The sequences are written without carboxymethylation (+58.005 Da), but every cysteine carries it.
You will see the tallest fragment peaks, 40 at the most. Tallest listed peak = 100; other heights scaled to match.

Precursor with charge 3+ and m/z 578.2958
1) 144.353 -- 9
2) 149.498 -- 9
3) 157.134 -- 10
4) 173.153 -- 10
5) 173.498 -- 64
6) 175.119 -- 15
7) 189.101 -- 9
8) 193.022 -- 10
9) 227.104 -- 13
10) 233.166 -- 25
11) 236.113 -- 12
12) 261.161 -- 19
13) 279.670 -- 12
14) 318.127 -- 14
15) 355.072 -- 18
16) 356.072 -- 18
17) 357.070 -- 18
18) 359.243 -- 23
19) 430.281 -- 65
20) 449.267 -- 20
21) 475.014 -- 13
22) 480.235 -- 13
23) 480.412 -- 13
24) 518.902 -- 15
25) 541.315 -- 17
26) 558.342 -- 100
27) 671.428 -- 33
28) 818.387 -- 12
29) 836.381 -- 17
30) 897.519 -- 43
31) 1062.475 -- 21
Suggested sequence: LFMWEEPEIQAALR - very high
Formula: C80H121N19O22S; Calculated monoisotopic mass: 1731.8654 Da; Matched intensity: 61%; Bonds covered: 7 of 13; Observed mass: 1731.866 Da; Stretches of unproven order: L1-F2, M3-E6, P7-E8, A12-L13
Fragment assignments: 175.119 -> y1, 227.104 -> internal EP, 233.166 -> a2, 261.161 -> b2, 279.670 -> y5++, 359.243 -> y3, 430.281 -> y4, 449.267 -> y8++, 541.315 -> y5-NH3, 558.342 -> y5, 671.428 -> y6, 836.381 -> b6, 897.519 -> y8, 1062.475 -> b8

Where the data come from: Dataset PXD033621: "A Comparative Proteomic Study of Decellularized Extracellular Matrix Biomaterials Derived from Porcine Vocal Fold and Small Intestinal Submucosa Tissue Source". The biological source of the sample is Sus scrofa. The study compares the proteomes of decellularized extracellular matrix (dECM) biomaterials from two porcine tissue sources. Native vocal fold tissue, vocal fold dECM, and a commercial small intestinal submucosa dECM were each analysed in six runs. Vocal fold dECM made by NaCl lysis, nuclease and isopropanol washes, then cryomilling. Lysates run as a single stacking gel band, reduced with DTT, alkylated with iodoacetic acid, trypsin digested. Nano-LC C18 3 h gradient, Orbitrap Fusion, HCD top speed. Recorded for this sample: material: vocal fold; treatment: decellularized. Enzyme: trypsin. Data were collected on Orbitrap Fusion.